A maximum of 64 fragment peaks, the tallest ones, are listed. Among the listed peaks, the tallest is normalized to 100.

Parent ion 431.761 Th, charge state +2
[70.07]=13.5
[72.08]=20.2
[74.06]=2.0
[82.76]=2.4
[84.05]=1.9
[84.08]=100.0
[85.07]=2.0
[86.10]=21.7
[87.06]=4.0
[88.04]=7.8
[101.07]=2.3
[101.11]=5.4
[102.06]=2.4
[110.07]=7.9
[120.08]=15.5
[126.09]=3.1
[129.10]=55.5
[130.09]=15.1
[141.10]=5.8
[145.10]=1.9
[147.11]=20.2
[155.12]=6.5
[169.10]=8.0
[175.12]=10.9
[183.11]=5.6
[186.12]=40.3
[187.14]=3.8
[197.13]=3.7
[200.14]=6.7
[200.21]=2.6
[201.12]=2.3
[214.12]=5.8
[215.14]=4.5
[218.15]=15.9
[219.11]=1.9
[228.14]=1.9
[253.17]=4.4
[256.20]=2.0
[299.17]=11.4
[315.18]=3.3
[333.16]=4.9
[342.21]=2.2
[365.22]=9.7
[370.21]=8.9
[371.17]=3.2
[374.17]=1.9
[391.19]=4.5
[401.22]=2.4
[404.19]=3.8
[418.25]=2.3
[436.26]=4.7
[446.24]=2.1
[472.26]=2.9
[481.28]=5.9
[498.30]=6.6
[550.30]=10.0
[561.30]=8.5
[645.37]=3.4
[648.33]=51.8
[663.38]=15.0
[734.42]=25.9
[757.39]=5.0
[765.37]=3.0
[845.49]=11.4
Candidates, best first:
* KALNAFAK | firm
Mods: none
Formula: C40H67N11O10
Monoisotopic mass: 861.5072 Da
Matched intensity: 59%
Cleavages seen: 7 of 7
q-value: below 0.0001
Protein: Transketolase (tkt, A0A0B7GWP7)
Location: 363-370
Measured neutral mass: 861.507 Da
Interpreted peaks: 84.08 (immonium K-NH3), 86.10 (immonium L/I), 87.06 (immonium N), 101.11 (a(1)), 120.08 (immonium F), 129.10 (y(1)-H2O), 130.09 (y(1)-NH3), 147.11 (y(1)), 183.11 (b(2)-NH3), 200.14 (b(2)), 201.12 (y(2)-NH3), 218.15 (y(2)), 299.17 (int ALN), 333.16 (int NAF), 365.22 (y(3)), 370.21 (int ALNA), 404.19 (int NAFA), 418.25 (y(4)-H2O), 436.26 (y(4)), 446.24 (int LNAF), 481.28 (b(5)-NH3), 498.30 (b(5)), 550.30 (y(5)), 645.37 (b(6)), 663.38 (y(6)), 734.42 (y(7))

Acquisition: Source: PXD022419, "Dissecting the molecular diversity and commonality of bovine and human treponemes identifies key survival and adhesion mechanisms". Proteins were digested with trypsin. Tandem mass spectra were obtained on Q Exactive.